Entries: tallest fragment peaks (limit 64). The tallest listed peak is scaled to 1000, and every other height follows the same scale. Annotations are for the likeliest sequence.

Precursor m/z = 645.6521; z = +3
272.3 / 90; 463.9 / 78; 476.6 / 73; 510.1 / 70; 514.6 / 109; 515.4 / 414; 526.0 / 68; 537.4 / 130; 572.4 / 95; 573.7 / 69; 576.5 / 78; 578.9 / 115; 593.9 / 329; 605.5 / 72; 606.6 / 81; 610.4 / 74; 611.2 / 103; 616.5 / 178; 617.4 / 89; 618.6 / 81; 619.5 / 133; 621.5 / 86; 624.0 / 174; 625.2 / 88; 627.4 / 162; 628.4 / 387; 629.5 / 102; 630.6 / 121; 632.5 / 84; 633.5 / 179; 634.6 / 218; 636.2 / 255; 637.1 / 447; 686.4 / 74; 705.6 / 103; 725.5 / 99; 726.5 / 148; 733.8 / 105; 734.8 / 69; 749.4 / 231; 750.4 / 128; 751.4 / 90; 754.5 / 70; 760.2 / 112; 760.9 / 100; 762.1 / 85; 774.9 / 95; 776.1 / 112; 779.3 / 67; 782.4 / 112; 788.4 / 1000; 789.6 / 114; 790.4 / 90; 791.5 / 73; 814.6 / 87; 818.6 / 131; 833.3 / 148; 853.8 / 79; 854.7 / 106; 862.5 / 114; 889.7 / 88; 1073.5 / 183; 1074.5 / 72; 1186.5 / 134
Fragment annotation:
749.4 y(6)
862.5 y(7) +I
854.7 y(15)^2
1073.5 b(10)
537.4 b(10)^2
1186.5 b(11) +I
593.9 b(11)^2
463.9 b(9)-H2O^2
634.6 b(12)-H2O^2
750.4 y(6)+i
1074.5 b(10)+i
Plausible peptides:
1) LNSADTDNLEIVYENPK, good
Chemical formula: C83H131N21O32
Calculated monoisotopic mass: 1933.9269 Da
Mass error: +3.9 ppm
Matched intensity: 19%
Cleavages seen: 3 of 16
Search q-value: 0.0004

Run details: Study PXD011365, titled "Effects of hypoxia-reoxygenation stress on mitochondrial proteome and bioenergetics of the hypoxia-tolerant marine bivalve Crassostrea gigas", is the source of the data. The sample under study is from Magallana gigas. Conditions of this sample: material: gill mitochondria; extract: phosphoprotein-enriched mitochondrial proteins. Proteolysis: trypsin. Fragment masses are of low resolution, good to about 0.5 m/z.